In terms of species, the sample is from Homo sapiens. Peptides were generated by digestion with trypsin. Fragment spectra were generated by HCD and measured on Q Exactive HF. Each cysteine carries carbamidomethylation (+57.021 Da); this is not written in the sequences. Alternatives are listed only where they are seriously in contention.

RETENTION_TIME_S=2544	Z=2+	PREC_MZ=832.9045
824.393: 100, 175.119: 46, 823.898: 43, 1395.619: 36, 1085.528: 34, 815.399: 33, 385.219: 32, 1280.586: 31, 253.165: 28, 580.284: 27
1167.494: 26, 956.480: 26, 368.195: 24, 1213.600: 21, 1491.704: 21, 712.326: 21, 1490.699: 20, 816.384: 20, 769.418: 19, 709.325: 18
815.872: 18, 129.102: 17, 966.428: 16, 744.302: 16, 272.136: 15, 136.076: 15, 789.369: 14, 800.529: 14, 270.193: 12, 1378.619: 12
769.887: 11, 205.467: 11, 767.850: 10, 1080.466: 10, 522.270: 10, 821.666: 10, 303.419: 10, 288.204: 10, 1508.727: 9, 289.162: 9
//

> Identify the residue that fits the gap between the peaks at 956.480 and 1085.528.
For a gap of 129.048, the match is glutamate (E), with residue mass 129.043.

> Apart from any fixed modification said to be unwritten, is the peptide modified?
No, nothing to report.

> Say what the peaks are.
175.119 (y1), 289.162 (y2), 580.284 (y4), 709.325 (y5), 966.428 (y7), 1080.466 (y8), 1167.494 (y9), 1280.586 (y10), 1395.619 (y11), 270.193 (b2), 385.219 (b3), 956.480 (b8), 1085.528 (b9), 1490.699 (b12), 272.136 (y2-NH3), 767.850 (y12-NH3 2+), 253.165 (b2-NH3), 368.195 (b3-NH3), 823.898 (prec-H2O 2+), 824.393 (prec-NH3 2+), 136.076 (imm. Y), 1491.704 (b12 isotope)

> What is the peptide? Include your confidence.
IRDLSNQEEQYNR (very strong)

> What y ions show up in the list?
y1, y2, y4, y5, y7, y8, y9, y10 and y11.

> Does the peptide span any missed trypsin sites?
Missed after R2; count 1.